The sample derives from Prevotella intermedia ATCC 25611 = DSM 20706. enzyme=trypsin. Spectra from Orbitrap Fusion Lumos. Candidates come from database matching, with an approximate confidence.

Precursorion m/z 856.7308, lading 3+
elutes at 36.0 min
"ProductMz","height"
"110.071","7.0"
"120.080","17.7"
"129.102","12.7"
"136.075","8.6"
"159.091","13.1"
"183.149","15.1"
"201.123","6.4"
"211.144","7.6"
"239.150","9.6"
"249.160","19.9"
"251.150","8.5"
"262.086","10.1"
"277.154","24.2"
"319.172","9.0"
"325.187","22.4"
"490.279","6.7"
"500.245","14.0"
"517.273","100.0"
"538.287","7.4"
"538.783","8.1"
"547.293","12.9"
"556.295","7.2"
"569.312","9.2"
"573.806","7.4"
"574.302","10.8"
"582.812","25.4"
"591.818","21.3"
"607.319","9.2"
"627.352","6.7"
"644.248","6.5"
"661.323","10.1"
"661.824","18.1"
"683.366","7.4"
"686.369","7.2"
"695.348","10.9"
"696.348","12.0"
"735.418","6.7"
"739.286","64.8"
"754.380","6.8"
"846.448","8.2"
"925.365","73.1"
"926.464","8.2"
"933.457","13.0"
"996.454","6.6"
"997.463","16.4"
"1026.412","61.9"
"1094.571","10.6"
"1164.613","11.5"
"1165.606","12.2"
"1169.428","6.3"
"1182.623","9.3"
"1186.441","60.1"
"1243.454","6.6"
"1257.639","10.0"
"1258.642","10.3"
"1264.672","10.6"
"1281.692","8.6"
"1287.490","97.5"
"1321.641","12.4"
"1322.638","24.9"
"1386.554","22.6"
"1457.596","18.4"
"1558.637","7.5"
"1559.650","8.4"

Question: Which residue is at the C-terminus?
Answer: That is arginine (R).

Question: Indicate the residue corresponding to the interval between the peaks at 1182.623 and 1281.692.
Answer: Gap 99.069: valine (V), residue mass 99.068.

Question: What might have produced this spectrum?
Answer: QKHLVEQFTAVTC(+57.02)TWC(+119.00)PTGSR
How sure: 0.90
Close rivals: n/a

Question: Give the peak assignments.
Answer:
imm(H)	110.071
b2-H2O²⁺	120.080
imm(W)	159.091
internal VT	201.123
b2-H2O	239.150
internal HL	251.150
internal TC(+57.02)	262.086
y3	319.172
b4-NH3	490.279
y5-NH3	500.245
y5	517.273
b9-H2O²⁺	547.293
b9²⁺	556.295
b10-H2O²⁺	582.812
b10²⁺	591.818
y10²⁺	644.248
b12-NH3²⁺	683.366
b6	735.418
y6	739.286
b7-NH3	846.448
y7	925.365
y8	1026.412
b9-NH3	1094.571
b10-H2O	1164.613
b10-NH3	1165.606
b10	1182.623
y9	1186.441
b11-NH3	1264.672
b11	1281.692
y10	1287.490
y11	1386.554
y12	1457.596
y13	1558.637
y13 iso1	1559.650

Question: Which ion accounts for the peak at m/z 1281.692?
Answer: It is b11 at m/z 1281.692: the first 11 residues (QKHLVEQFTAV), charge 1+.

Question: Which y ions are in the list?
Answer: y3, y5, y6, y7, y8, y9, y10, y11, y12 and y13.